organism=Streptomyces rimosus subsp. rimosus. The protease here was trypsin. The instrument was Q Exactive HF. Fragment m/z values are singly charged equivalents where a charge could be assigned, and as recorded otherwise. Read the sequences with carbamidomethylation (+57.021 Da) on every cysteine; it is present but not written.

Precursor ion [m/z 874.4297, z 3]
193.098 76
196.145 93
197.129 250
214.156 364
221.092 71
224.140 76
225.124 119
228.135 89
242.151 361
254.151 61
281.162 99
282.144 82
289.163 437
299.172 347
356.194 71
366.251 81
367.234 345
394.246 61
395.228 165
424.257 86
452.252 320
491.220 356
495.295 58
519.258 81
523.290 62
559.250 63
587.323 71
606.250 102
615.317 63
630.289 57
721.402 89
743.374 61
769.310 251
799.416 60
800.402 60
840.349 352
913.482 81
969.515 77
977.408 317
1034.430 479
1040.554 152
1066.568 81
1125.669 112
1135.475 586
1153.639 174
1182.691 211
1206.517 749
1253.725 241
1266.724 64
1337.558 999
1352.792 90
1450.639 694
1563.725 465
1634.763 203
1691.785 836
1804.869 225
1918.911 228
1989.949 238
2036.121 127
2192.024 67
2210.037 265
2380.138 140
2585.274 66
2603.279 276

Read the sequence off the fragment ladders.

For the precursor at m/z 874.4297 in charge state 3+, the neutral mass is 2620.267 Da.

The y series is read from the C-terminus and starts from water plus a proton (19.018):
y 289.163: +270.145 = possibly N + R (order not shown)
y 491.220: +202.057 = possibly D + S (order not shown)
y 606.250: +115.030 = D
y 769.310: +163.060 = Y
y 840.349: +71.039 = A
y 977.408: +137.059 = H
y 1034.430: +57.022 = G
y 1135.475: +101.045 = T
y 1206.517: +71.042 = A
y 1337.558: +131.041 = M
y 1450.639: +113.081 = L/I
y 1563.725: +113.086 = L/I
y 1634.763: +71.038 = A
y 1691.785: +57.022 = G
y 1804.869: +113.084 = L/I
y 1918.911: +114.042 = N
y 1989.949: +71.038 = A
y 2210.037: +220.088 = possibly G + Y (order not shown)
y 2380.138: +170.101 = possibly A + V, or G + L/I (order not shown)
Last y -> MH+ (whole peptide): 241.14 = possibly L/I + Q (order not shown)

b series (read from the N-terminus; start 1.007, a proton):
b2 242.151: +241.144 = possibly L/I + Q (order not shown)
b3 299.172: +57.021 = G

Between the cleavages of b 299.172 and y 2210.037, by the precursor mass: 113.07 = L/I

Reading, N- to C-terminus: [241.144]GL[220.088]ANLGALLMATGHAYD[202.057][270.145] (unresolved stretches are given as masses). L = Leu or Ile.

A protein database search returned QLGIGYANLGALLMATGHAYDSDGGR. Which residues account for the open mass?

241.144: QL, 241.143 by calculation
220.088: GY, 220.085 by calculation
202.057: SD, 202.059 by calculation
270.145: GGR, 270.144 by calculation
The peptide's calculated mass is 2620.270 Da.

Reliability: high, 99%
Assignments: 289.163 y3 | 491.220 y5 | 606.250 y6 | 769.310 y7 | 840.349 y8 | 977.408 y9 | 1034.430 y10 | 1135.475 y11 | 1206.517 y12 | 1337.558 y13 | 1450.639 y14 | 1563.725 y15 | 1634.763 y16 | 1691.785 y17 | 1804.869 y18 | 1918.911 y19 | 1989.949 y20 | 2210.037 y22 | 2380.138 y24 | 242.151 b2 | 299.172 b3 | 2192.024 y22-H2O | 224.140 b2-H2O | 225.124 b2-NH3 | 281.162 b3-H2O | 282.144 b3-NH3 | 394.246 b4-H2O | 395.228 b4-NH3 | 452.252 b5-NH3 | 615.317 b6-NH3 | 799.416 b8-H2O | 800.402 b8-NH3 | 913.482 b9-NH3 | 969.515 b10-H2O | 1040.554 b11-H2O | 1153.639 b12-H2O | 1266.724 b13-H2O | 214.156 a2 | 193.098 internal-GY-CO | 221.092 internal-GY | 228.135 internal-NL | 356.194 internal-ANLG